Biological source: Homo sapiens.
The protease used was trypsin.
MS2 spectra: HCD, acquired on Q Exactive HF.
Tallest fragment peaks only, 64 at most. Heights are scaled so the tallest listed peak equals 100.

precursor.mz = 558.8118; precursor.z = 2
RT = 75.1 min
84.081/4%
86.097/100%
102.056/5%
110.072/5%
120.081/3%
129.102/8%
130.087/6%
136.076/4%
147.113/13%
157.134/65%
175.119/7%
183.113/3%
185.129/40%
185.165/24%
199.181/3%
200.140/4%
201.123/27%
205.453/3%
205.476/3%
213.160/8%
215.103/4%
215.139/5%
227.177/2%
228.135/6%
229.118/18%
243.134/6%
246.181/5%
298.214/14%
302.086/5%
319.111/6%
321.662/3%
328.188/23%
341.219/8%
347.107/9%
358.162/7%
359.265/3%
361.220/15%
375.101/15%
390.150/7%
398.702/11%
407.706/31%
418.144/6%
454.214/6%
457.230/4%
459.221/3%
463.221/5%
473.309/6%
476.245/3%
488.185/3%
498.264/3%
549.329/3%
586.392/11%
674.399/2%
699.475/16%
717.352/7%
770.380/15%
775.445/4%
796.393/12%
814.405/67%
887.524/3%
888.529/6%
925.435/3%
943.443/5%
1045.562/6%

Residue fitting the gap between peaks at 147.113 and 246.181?
Taking the difference yields 99.068, in agreement with valine (V), residue mass 99.068.

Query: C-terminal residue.
Lysine (K)

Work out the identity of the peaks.
y1 +K at 147.113, y2 +V at 246.181, y3 +L at 359.265, y9 at 1045.562, b2 +AI at 185.129, b3 +L at 298.214, y1-H2O at 129.102, y1-NH3 at 130.087, a2 at 157.134, imm K-NH3 at 84.081, imm L/I at 86.097

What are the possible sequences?
AILC(pam)NDGLVK
Certainty: confident
Close rivals: none found

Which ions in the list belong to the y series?
y1, y2, y3 and y9.

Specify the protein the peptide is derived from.
PRKCA-binding protein (PICK1, Q9NRD5), residues 142 to 151.

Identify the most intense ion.
That's imm L/I at m/z 86.097, in other words the immonium ion of leucine or isoleucine.